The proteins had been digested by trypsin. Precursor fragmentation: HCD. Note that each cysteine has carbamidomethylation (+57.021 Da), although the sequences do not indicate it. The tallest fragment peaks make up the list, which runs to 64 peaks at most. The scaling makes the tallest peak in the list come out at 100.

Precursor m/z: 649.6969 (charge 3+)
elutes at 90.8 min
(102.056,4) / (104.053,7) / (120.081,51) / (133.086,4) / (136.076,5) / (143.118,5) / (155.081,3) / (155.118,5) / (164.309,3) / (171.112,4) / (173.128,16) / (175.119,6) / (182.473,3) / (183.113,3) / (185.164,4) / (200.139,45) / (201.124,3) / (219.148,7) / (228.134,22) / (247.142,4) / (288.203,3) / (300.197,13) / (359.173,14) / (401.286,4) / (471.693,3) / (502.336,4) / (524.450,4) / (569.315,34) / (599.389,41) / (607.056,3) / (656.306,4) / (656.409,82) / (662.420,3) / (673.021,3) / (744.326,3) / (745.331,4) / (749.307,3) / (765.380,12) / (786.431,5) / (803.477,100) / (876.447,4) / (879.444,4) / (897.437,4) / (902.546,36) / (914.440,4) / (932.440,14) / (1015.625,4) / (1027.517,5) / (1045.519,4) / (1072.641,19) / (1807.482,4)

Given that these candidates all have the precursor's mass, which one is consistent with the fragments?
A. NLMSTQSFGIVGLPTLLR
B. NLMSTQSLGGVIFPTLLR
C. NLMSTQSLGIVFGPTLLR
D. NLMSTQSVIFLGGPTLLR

Which one? C, NLMSTQSLGIVFGPTLLR. Matched b and y fragment ions: 8 for A, 11 for B, 15 for C and 9 for D.

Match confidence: almost certain
Explained peaks: y1 175.119, y2 288.203, y3 401.286, y4 502.336, y5 599.389, y5++ 300.197, y6 656.409, y7 803.477, y8 902.546, y9 1015.625, y10 1072.641, b2 228.134, b3 359.173, b9 932.440, b10 1045.519, y15-NH3++ 786.431, b7-H2O 744.326, b9-H2O 914.440, b10-H2O 1027.517, a2 200.139, internal-LG-CO 143.118, internal-GP 155.081, internal-LG 171.112, internal-SL-CO 173.128, internal-SL-H2O 183.113, internal-SL 201.124, internal-VF-CO 219.148, internal-VF 247.142, immonium M 104.053, immonium F 120.081